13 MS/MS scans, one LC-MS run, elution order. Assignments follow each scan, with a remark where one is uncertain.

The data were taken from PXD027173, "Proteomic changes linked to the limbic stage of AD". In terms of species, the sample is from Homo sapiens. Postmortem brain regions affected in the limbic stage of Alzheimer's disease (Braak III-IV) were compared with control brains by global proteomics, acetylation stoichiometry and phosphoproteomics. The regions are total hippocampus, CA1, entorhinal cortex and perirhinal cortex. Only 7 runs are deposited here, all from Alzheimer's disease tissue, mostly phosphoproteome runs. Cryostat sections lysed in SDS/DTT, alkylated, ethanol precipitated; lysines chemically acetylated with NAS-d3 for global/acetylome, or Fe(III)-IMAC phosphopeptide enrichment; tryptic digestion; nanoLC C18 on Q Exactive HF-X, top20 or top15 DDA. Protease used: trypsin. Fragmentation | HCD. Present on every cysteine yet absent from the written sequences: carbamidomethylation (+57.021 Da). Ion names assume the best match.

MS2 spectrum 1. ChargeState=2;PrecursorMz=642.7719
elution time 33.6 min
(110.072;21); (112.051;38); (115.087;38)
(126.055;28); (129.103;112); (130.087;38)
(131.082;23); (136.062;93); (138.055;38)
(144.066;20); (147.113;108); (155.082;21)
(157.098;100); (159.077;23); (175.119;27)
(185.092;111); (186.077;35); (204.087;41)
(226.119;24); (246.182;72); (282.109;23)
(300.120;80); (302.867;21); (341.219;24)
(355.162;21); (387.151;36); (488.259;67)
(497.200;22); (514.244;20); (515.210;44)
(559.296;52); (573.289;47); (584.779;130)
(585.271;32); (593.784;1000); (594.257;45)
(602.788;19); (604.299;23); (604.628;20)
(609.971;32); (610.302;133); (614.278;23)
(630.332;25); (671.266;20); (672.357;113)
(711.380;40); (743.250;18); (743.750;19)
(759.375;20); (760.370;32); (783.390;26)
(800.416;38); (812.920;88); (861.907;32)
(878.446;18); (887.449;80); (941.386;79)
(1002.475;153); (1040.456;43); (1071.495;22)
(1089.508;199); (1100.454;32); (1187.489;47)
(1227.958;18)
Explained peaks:
147.113,y1
246.182,y2
671.266,y5
1100.454,y9
1187.489,y10
185.092,b2
300.120,b3
387.151,b4
515.210,b5
614.278,b6
129.103,y1-H2O
130.087,y1-NH3
573.289,y5-H3PO4
672.357,y6-H3PO4
800.416,y7-H3PO4
887.449,y8-H3PO4
1002.475,y9-H3PO4
1089.508,y10-H3PO4
282.109,b3-H2O
497.200,b5-H2O
941.386,b9-H3PO4
1040.456,b10-H3PO4
157.098,a2
593.784,parent-H3PO4^2
Shortlist:
  PSDSQVS(ph)EEVK [99%]
PTMs: phosphorylation on S7
Share of listed intensity explained: 64%
Backbone bonds with an ion: 8 of 10
Protein: Secretogranin-1 (CHGB, P05060)
Position in protein: 143-153
Residues the ladder does not order: S7-E9

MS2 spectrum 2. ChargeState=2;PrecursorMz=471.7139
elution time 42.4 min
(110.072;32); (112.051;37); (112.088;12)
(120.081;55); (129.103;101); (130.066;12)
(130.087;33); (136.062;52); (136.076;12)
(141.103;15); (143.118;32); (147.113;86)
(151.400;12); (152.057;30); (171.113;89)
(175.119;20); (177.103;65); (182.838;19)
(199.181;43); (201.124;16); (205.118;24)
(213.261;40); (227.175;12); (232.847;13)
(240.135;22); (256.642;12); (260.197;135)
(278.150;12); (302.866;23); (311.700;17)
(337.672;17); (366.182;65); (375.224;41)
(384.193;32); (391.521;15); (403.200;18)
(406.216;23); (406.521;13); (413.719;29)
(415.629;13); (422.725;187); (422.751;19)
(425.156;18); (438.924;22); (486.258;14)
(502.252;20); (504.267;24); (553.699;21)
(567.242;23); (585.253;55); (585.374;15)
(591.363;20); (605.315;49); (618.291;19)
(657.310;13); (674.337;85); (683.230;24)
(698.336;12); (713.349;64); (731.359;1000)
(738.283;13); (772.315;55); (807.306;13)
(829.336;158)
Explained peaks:
147.113,y1
260.197,y2
375.224,y3
504.267,y4
605.315,y5
772.315,y6
171.113,b2
683.230,b6
129.103,y1-H2O
130.087,y1-NH3
486.258,y4-H2O
674.337,y6-H3PO4
337.672,y6-H3PO4^2
240.135,b3-H3PO4
585.253,b6-H3PO4
698.336,b7-H3PO4
143.118,a2
422.725,parent-H3PO4^2
Shortlist:
  GLS(ph)TEDLK [65%]
  LGS(ph)TEDLK [30%]

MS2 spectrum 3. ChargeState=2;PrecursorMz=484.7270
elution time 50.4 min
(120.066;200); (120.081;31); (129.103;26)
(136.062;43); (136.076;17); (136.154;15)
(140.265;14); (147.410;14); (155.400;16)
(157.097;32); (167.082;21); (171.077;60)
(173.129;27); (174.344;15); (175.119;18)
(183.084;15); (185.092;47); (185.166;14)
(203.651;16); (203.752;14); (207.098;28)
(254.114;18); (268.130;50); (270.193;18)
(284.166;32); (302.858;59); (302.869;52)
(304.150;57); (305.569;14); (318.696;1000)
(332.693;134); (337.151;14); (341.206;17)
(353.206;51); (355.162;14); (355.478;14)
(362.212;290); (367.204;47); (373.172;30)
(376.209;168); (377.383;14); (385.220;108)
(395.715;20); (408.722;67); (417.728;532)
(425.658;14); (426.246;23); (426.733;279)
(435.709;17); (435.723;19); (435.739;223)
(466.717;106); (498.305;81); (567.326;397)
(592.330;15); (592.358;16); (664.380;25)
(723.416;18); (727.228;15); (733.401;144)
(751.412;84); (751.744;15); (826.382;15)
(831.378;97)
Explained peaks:
120.066,y1
207.098,y2
304.150,y3
270.193,b2
385.220,b3
498.305,b4
373.172,y4-H3PO4
567.326,b5-H3PO4
284.166,b5-H3PO4^2
664.380,b6-H3PO4
332.693,b6-H3PO4^2
751.412,b7-H3PO4
831.378,b7-H2O
376.209,b7-H3PO4^2
435.739,parent-H3PO4^2
Shortlist:
  RIDIS(ph)PST [99%]
PTMs: phosphorylation on S5
Share of listed intensity explained: 33%
Backbone bonds with an ion: 6 of 7
Residues the ladder does not order: R1-I2

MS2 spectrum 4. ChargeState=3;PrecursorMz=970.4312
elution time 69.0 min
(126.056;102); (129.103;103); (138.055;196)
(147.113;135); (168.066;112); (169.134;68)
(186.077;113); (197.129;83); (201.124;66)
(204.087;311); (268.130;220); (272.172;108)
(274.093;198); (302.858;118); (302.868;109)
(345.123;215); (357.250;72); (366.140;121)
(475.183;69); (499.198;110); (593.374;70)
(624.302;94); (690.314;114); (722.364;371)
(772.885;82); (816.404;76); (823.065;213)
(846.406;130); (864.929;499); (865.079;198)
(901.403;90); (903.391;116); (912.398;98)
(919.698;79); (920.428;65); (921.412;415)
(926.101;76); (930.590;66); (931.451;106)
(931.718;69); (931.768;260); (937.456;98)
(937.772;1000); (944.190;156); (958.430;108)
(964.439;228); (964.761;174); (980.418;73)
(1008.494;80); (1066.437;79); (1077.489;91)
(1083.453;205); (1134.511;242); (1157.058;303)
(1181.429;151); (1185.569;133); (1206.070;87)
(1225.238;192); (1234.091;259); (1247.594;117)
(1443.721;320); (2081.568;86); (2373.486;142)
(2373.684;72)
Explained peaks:
147.113,y1
690.314,y6
1077.489,y10
1134.511,y11
1247.594,y12
624.302,y12^2
1443.721,y14
722.364,y14^2
772.885,y15^2
816.404,y16^2
864.929,y17^2
1157.058,y24^2
1185.569,y25^2
1234.091,y26^2
1181.429,b13
129.103,y1-H2O
345.123,b4-H3PO4
499.198,b6-H3PO4
1083.453,b13-H3PO4
937.772,parent-H3PO4^3
964.761,parent-NH3^3
169.134,int PV-CO
197.129,int PV
Shortlist:
  MSGS(ph)PGPGGSNTAPSTPVIGGSDKPGMEEK [65%]
  MS(ph)GSPGPGGSNTAPSTPVIGGSDKPGMEEK [25%]
Protein: Extended synaptotagmin-2 (ESYT2, A0FGR8)
Position in protein: 690-719

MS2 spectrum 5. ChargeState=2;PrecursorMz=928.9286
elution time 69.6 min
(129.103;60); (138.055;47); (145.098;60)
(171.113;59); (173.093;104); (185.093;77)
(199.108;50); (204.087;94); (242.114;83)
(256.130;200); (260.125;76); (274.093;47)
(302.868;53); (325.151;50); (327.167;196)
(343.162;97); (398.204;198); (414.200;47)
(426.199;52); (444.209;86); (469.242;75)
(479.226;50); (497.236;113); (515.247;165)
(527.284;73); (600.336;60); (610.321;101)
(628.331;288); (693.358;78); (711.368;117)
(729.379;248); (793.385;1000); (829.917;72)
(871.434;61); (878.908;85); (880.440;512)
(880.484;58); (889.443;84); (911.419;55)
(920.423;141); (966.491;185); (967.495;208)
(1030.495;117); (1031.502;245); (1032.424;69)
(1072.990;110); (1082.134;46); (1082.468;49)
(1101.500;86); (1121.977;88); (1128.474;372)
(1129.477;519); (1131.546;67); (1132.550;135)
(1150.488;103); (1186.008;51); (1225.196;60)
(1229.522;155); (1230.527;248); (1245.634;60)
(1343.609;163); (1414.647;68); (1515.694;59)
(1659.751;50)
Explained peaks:
793.385,y7
1128.474,y10
1229.522,y11
199.108,b2
256.130,b3
343.162,b4
444.209,b5
515.247,b6
628.331,b7
729.379,b8
1030.495,y10-H3PO4
1131.546,y11-H3PO4
325.151,b4-H2O
426.199,b5-H2O
497.236,b6-H2O
610.321,b7-H2O
711.368,b8-H2O
966.491,b11-H3PO4
171.113,a2
600.336,a7
145.098,int TA-CO
173.093,int TA
185.093,int PS
242.114,int PGS
260.125,int STA
414.200,int PGSTA
527.284,int PGSTAI
967.495,b11-H3PO4 isotope
1129.477,y10 isotope
Shortlist:
  TPGSTAITPGT(ph)PPSYSSR [90%]
PTMs: phosphorylation on T11
Share of listed intensity explained: 57%
Backbone bonds with an ion: 8 of 17
Protein: Microtubule-associated protein 2 (MAP2, P11137)
Position in protein: 1595-1612
Residues the ladder does not order: T1-P2, P9-T11, P12-R18

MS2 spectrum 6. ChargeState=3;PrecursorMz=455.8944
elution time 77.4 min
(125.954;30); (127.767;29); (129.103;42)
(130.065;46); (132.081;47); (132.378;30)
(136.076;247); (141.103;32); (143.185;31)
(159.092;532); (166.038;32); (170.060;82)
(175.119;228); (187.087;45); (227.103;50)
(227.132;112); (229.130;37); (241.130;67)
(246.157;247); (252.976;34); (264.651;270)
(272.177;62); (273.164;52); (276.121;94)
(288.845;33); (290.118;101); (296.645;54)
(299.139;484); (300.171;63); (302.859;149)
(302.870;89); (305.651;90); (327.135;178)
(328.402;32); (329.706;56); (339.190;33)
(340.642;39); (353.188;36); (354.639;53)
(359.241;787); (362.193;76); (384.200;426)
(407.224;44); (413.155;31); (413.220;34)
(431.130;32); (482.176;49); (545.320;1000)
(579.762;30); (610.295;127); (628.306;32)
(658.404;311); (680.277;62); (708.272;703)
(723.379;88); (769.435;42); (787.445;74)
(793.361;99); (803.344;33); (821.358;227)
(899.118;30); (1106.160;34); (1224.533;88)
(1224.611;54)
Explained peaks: none made
Shortlist: no peptide assigned

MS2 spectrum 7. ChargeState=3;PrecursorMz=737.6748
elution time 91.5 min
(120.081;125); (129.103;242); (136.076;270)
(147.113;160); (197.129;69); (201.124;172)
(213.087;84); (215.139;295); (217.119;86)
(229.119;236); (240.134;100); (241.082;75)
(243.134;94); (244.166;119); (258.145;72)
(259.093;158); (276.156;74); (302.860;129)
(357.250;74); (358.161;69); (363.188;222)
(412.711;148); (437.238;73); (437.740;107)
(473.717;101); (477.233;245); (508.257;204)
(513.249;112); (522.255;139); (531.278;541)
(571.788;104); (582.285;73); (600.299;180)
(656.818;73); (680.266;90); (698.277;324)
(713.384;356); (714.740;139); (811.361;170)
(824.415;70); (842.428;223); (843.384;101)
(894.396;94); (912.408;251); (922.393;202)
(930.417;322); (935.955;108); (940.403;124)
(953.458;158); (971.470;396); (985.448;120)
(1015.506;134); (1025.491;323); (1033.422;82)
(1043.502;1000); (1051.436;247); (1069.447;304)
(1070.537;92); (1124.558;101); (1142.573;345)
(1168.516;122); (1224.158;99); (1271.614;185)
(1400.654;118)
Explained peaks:
147.113,y1
276.156,y2
363.188,y3
531.278,y5
698.277,y6
811.361,y7
940.403,y8
1069.447,y9
1168.516,y10
243.134,b2
358.161,b3
843.384,b7
930.417,b8
1043.502,b9
522.255,b9^2
1142.573,b10
571.788,b10^2
1271.614,b11
1400.654,b12
129.103,y1-H2O
258.145,y2-H2O
600.299,y6-H3PO4
680.266,y6-H2O
713.384,y7-H3PO4
842.428,y8-H3PO4
922.393,y8-H2O
971.470,y9-H3PO4
1051.436,y9-H2O
1070.537,y10-H3PO4
935.955,y17-H3PO4^2
912.408,b8-H2O
1025.491,b9-H2O
513.249,b9-H2O^2
1124.558,b10-H2O
215.139,a2
1015.506,a9
201.124,int SL
229.119,int IN(deam)
241.082,int EE-H2O
259.093,int EE
Shortlist:
  EIN(deam)AREESLVEELS(ph)PASEK [90%]
PTMs: deamidation on N3 and phosphorylation on S14
Share of listed intensity explained: 75%
Backbone bonds with an ion: 13 of 18
Protein: Bcl-2-like protein 13 (BCL2L13, Q9BXK5)
Position in protein: 413-431
Residues the ladder does not order: E1-I2, A4-E7, P15-A16

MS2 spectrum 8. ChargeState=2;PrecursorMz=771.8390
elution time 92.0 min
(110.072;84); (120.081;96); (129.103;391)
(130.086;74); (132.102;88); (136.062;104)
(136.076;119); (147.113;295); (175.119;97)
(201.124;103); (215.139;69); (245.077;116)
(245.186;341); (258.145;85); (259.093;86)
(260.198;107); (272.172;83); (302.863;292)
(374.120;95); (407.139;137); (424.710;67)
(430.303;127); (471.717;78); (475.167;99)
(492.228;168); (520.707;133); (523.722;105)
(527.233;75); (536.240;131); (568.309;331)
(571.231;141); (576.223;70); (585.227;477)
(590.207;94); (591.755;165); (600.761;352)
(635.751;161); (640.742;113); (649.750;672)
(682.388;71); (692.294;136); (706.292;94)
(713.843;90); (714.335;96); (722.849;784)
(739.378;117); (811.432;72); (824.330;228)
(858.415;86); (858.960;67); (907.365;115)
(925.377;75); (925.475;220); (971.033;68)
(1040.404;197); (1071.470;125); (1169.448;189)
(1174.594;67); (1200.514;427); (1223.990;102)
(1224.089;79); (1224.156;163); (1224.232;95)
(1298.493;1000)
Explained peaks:
132.102,y1
245.186,y2
1174.594,y10
824.330,b7
925.377,b8
1040.404,b9
520.707,b9^2
1169.448,b10
585.227,b10^2
1298.493,b11
649.750,b11^2
706.292,b12^2
907.365,b8-H2O
471.717,b9-H3PO4^2
1071.470,b10-H3PO4
536.240,b10-H3PO4^2
576.223,b10-H2O^2
1200.514,b11-H3PO4
600.761,b11-H3PO4^2
640.742,b11-H2O^2
722.849,parent-H3PO4^2
215.139,int LT
245.077,int DE
259.093,int EE
374.120,int DEE
475.167,int TDEE
Shortlist:
  S(ph)NSGRELTDEEIL [90%]
  SNS(ph)GRELTDEEIL [5%]
PTMs: phosphorylation on S1
Share of listed intensity explained: 56%
Backbone bonds with an ion: 7 of 12
Protein: WD repeat-containing protein 44 (WDR44, Q5JSH3)
Position in protein: 342-354
Residues the ladder does not order: S1-S3, G4-L7

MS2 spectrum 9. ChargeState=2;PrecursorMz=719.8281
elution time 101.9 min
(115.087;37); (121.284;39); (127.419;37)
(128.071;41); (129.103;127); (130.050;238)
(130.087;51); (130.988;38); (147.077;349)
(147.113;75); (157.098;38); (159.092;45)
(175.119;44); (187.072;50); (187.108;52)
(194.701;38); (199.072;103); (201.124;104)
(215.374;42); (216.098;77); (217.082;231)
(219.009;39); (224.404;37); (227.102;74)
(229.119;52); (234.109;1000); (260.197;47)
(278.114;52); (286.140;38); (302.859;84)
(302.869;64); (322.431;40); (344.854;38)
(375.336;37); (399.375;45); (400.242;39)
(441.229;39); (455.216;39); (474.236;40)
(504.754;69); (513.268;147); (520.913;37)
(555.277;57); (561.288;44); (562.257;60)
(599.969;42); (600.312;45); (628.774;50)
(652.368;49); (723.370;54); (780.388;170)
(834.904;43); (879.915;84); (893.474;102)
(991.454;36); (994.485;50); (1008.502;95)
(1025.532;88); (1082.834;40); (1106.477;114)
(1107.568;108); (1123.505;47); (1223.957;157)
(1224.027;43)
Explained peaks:
147.077,y1
234.109,y2
561.288,y5
286.140,b3
991.454,b9
1106.477,b10
130.050,y1-NH3
216.098,y2-H2O
217.082,y2-NH3
780.388,b8-H3PO4
893.474,b9-H3PO4
1008.502,b10-H3PO4
1107.568,b11-H3PO4
187.108,int VS
201.124,int ID-CO
229.119,int ID
555.277,int PTQID
Shortlist:
  LGDVS(ph)PTQIDVSQ [85%]
  LGDVSPT(ph)QIDVSQ [15%]
PTMs: phosphorylation on S5
Share of listed intensity explained: 52%
Backbone bonds with an ion: 6 of 12
Protein: Microtubule-associated protein 1B (MAP1B, P46821)
Position in protein: 1497-1509
Residues the ladder does not order: L1-D3, V4-Q8

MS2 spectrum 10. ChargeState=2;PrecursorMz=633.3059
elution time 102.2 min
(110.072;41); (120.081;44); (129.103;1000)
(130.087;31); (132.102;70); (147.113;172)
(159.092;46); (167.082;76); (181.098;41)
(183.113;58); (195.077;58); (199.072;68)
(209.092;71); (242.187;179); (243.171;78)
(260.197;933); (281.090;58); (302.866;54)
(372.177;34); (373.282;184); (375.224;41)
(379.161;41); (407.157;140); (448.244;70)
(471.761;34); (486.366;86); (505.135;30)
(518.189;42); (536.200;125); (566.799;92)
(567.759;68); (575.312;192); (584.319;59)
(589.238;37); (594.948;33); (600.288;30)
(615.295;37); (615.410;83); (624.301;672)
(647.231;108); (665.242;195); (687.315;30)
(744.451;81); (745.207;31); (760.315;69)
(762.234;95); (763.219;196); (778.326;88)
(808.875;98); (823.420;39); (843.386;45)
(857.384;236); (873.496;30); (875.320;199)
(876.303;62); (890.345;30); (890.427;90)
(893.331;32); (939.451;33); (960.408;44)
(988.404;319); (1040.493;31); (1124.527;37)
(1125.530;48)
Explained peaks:
132.102,y1
260.197,y2
373.282,y3
486.366,y4
615.410,y5
744.451,y6
873.496,y7
1040.493,y8
893.331,b7
567.759,b9^2
242.187,y2-H2O
243.171,y2-NH3
471.761,y8-H3PO4^2
209.092,b2-NH3
505.135,b4-NH3
762.234,b6-H2O
763.219,b6-NH3
875.320,b7-H2O
876.303,b7-NH3
988.404,b8-H2O
584.319,parent-H3PO4^2
624.301,parent-H2O^2
372.177,int EEI
Shortlist:
  QPS(ph)EEEIIKL [99%]
PTMs: phosphorylation on S3
Share of listed intensity explained: 49%
Backbone bonds with an ion: 8 of 9
Protein: Astrocytic phosphoprotein PEA-15 (PEA15, Q15121)
Position in protein: 114-123
Residues the ladder does not order: Q1-P2

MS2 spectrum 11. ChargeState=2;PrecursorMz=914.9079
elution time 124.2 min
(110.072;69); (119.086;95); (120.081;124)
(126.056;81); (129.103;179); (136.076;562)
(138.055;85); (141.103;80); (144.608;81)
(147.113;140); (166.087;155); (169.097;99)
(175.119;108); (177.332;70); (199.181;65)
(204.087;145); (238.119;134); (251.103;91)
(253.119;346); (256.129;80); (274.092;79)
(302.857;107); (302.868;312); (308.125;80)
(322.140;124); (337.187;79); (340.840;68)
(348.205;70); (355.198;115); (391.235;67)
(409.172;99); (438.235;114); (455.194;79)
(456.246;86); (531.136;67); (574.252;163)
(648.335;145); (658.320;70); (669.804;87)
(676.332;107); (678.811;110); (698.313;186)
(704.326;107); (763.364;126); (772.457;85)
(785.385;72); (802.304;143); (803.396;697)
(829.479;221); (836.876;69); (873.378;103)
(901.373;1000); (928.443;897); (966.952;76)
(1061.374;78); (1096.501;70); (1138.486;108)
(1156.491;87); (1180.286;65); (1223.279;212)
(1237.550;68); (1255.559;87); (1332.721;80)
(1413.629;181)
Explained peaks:
166.087,y1
253.119,y2
574.252,y5
928.443,y9
802.304,b6
901.373,b7
1156.491,b10
1255.559,b11
678.811,b12^2
1413.629,b13
455.194,y4-H2O
704.326,b6-H3PO4
803.396,b7-H3PO4
1138.486,b10-H2O
1237.550,b11-H2O
669.804,b12-H2O^2
698.313,b13-H2O^2
873.378,a7
141.103,int PA-CO
169.097,int PA
238.119,int PAS-H2O
251.103,int YS
256.129,int PAS
308.125,int GYS
322.140,int TGY
355.198,int VPAS
409.172,int TGYS
456.246,int PASVT
120.081,F immonium
136.076,Y immonium
Shortlist:
  KYS(ph)DVEVPASVTGYSF [95%]
PTMs: phosphorylation on S3
Share of listed intensity explained: 64%
Backbone bonds with an ion: 8 of 15
Protein: Alpha-adducin (ADD1, P35611)
Position in protein: 406-421
Residues the ladder does not order: K1-E6, P8-S10

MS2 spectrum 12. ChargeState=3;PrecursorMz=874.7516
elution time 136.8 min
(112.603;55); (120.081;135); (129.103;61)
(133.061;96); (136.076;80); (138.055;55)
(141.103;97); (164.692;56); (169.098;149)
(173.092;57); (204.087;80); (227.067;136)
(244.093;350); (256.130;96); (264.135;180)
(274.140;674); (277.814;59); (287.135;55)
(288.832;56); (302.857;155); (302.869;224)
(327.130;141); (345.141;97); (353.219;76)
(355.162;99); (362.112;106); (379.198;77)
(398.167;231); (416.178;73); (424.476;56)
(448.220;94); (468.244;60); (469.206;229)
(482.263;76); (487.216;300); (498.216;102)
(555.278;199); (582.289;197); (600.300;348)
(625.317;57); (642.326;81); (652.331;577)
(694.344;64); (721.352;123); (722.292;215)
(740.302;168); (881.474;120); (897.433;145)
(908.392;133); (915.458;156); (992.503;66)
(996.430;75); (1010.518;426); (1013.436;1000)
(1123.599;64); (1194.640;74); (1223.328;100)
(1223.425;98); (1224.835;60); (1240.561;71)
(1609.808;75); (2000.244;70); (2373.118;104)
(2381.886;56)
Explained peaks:
274.140,y3
555.278,y6
652.331,y7
1013.436,y10
1240.561,y12
244.093,b2
345.141,b3
416.178,b4
487.216,b5
600.300,b6
881.474,b9
1609.808,b16
256.130,y3-H2O
721.352,y8-H3PO4
915.458,y10-H3PO4
227.067,b2-NH3
327.130,b3-H2O
398.167,b4-H2O
469.206,b5-H2O
582.289,b6-H2O
141.103,int PA-CO
169.098,int PA
173.092,int TA
287.135,int TAN
353.219,int AALP
362.112,int PPS(ph)
379.198,int PPPS
482.263,int PLAAE
Shortlist:
  DQTAALPLAAEETANLPPS(ph)PPPSPAS [80%]
  DQTAALPLAEAETANLPPS(ph)PPPSPAS [10%]

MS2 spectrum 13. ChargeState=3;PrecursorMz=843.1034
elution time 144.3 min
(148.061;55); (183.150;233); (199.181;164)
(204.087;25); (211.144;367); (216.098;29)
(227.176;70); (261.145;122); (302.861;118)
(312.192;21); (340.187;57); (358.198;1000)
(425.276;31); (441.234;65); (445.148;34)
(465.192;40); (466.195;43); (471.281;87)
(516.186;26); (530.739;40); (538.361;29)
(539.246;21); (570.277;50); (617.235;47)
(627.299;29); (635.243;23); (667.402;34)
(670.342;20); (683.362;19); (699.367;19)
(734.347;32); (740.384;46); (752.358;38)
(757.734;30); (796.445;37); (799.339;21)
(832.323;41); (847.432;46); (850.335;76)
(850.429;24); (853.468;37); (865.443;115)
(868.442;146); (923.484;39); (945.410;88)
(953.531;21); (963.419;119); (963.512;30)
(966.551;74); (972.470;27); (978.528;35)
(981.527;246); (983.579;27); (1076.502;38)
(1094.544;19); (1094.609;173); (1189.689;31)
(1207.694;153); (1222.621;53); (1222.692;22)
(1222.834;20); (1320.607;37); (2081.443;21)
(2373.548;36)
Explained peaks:
148.061,y1
261.145,y2
358.198,y3
471.281,y4
1320.607,y12
227.176,b2
425.276,b4
538.361,b5
667.402,b6
796.445,b7
853.468,b8
966.551,b9
1094.609,b10
1207.694,b11
340.187,y3-H2O
1222.621,y12-H3PO4
1189.689,b11-H2O
199.181,a2
183.150,int IP-CO
211.144,int IP
216.098,int SQ
312.192,int IPT
441.234,int PTLE
570.277,int PTLEE
627.299,int PTLEEG
635.243,int PS(ph)PTAT
Shortlist:
  IIPTLEEGLQLPS(ph)PTATSQLPLE [40%]
  IIPTLEEGLQLPSPTATS(ph)QLPLE [25%]
  IIPTLEEGLQLPSPTAT(ph)SQLPLE [20%]
  IIPTLEEGLQLPSPT(ph)ATSQLPLE [10%]
Protein: Heterogeneous nuclear ribonucleoprotein K (HNRNPK, P61978)
Position in protein: 104-126